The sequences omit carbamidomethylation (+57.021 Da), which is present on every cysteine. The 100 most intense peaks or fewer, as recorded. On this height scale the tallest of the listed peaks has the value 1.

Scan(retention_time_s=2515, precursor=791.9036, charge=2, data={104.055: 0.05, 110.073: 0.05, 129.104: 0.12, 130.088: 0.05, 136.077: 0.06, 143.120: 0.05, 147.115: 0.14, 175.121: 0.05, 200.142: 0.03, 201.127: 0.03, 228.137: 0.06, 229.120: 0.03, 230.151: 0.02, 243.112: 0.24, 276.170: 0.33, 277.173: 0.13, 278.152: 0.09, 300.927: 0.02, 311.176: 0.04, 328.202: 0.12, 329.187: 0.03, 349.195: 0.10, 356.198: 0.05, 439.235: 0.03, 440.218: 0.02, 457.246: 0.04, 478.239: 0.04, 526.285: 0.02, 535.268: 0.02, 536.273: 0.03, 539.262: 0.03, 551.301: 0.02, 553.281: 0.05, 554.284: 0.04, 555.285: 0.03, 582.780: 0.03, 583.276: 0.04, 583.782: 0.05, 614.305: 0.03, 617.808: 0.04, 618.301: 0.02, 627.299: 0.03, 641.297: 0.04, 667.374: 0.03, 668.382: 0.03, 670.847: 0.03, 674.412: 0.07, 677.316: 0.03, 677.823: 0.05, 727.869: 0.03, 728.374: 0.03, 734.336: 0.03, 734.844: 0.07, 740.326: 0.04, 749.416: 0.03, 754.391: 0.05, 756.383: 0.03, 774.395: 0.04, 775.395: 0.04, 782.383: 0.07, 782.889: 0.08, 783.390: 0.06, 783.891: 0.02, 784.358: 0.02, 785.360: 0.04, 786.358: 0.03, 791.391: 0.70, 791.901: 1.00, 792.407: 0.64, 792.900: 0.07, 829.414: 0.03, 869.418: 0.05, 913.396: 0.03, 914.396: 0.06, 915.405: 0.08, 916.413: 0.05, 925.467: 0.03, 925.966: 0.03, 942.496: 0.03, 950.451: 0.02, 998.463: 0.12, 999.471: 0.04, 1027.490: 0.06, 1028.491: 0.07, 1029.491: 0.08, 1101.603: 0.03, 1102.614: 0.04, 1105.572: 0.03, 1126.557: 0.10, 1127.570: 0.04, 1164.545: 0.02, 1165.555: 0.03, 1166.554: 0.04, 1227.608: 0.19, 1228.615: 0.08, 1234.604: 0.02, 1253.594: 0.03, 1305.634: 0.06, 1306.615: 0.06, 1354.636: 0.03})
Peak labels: 147.115 = y1+ +K, 278.152 = y2+ +M, 349.195 = y3+ +A, 478.239 = y4+ +E, 641.297 = y5+ +Y, 754.391 = y6+ +L, 869.418 = y7+ +D, 998.463 = y8+ +E, 1126.557 = y9+ +K, 1227.608 = y10+ +T, 614.305 = y10++, 670.847 = y11++ +I, 727.869 = y12++ +N, 756.383 = y13++ +G, 243.112 = b3+ +AGN, 356.198 = b4+ +I, 457.246 = b5+ +T, 829.414 = b8+ +KED, 942.496 = b9+ +L, 1105.572 = b10+ +Y, 553.281 = b10++, 1234.604 = b11+ +E, 617.808 = b11++, 1305.634 = b12+ +A, 129.104 = y1-H2O+, 130.088 = y1-NH3+, 439.235 = b5-H2O+, 440.218 = b5-NH3+, 925.467 = b9-NH3+, 328.202 = a4+, 782.889 = precursor-H2O++, 791.901 = precursor++, 200.142 = int. NI-CO, 201.127 = int. DL-CO, 228.137 = int. NI, 229.120 = int. DL, 230.151 = int. TK, 311.176 = int. NIT-H2O, 329.187 = int. NIT, 104.055 = immonium M, 136.077 = immonium Y, 728.374 = y12++ iso1, 783.390 = precursor-H2O++ iso1, 783.891 = precursor-H2O++ iso2, 792.407 = precursor++ iso1, 999.471 = y8+ iso1, 1127.570 = y9+ iso1, 1228.615 = y10+ iso1
Ranking:
#1 AGNITKEDLYEAMK | 99%
Modifications: none; Molecular formula: C68H111N17O24S; Calculated mass: 1581.7709 Da; Intensity explained: 58%; Backbone bonds with an ion: 13 of 13; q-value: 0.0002; Protein match: Foldase protein PrsA (prsA, A0AAW9K647); Location: 31-44; Observed mass: 1581.793 Da; Order not shown by the fragments: none

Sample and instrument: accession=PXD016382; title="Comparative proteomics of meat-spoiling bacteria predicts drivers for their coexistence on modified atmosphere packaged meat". Sample details: material: bacterial cells; medium: meat simulation medium; time: exponential growth phase. Digestion protease: trypsin. Data were collected with HCD fragmentation on Q Exactive HF-X.